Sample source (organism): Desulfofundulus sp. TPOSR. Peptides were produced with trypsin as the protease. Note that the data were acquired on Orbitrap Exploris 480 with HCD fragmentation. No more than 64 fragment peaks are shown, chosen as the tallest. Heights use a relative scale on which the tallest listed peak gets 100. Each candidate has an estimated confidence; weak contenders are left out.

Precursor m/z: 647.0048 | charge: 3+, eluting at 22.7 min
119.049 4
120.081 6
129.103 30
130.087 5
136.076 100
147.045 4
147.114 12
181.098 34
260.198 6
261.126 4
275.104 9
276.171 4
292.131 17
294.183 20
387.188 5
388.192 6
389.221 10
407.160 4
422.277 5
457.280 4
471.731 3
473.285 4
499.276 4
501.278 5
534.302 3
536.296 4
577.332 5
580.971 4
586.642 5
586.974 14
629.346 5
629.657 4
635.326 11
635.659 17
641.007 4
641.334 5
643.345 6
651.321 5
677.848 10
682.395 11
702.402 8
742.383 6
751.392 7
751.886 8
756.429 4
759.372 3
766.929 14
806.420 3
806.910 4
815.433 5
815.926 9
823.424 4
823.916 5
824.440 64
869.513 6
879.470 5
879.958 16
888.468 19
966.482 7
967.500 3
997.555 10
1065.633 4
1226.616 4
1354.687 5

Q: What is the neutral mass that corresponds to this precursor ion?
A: 1937.993 Da; that is (m/z − 1.00728) times 3.

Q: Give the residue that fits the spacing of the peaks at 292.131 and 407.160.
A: Peak-to-peak difference 115.029; matches aspartate (D), residue mass 115.027.

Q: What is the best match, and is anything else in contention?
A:
1. YQDELHRPAFPYKFK (prob. 0.99)

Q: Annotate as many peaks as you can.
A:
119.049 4 n/a
120.081 6 imm. F
129.103 30 y1-H2O
130.087 5 y1-NH3
136.076 100 imm. Y
147.045 4 n/a
147.114 12 y1
181.098 34 n/a
260.198 6 n/a
261.126 4 int PY
275.104 9 b2-NH3
276.171 4 y2-H2O
292.131 17 b2
294.183 20 y2
387.188 5 n/a
388.192 6 n/a
389.221 10 int PYK
407.160 4 b3
422.277 5 y3
457.280 4 n/a
471.731 3 b7^2
473.285 4 n/a
499.276 4 y8^2
501.278 5 n/a
534.302 3 n/a
536.296 4 int ELHR
577.332 5 y9^2
580.971 4 n/a
586.642 5 n/a
586.974 14 n/a
629.346 5 n/a
629.657 4 n/a
635.326 11 n/a
635.659 17 n/a
641.007 4 prec-H2O^3
641.334 5 prec-NH3^3
643.345 6 n/a
651.321 5 n/a
677.848 10 n/a
682.395 11 y5
702.402 8 y11^2
742.383 6 n/a
751.392 7 n/a
751.886 8 n/a
756.429 4 n/a
759.372 3 b12^2
766.929 14 y12^2
806.420 3 n/a
806.910 4 n/a
815.433 5 y13-H2O^2
815.926 9 y13-NH3^2
823.424 4 b13^2
823.916 5 n/a
824.440 64 y13^2
869.513 6 n/a
879.470 5 y14-H2O^2
879.958 16 y14-NH3^2
888.468 19 y14^2
966.482 7 n/a
967.500 3 n/a
997.555 10 y8
1065.633 4 n/a
1226.616 4 n/a
1354.687 5 n/a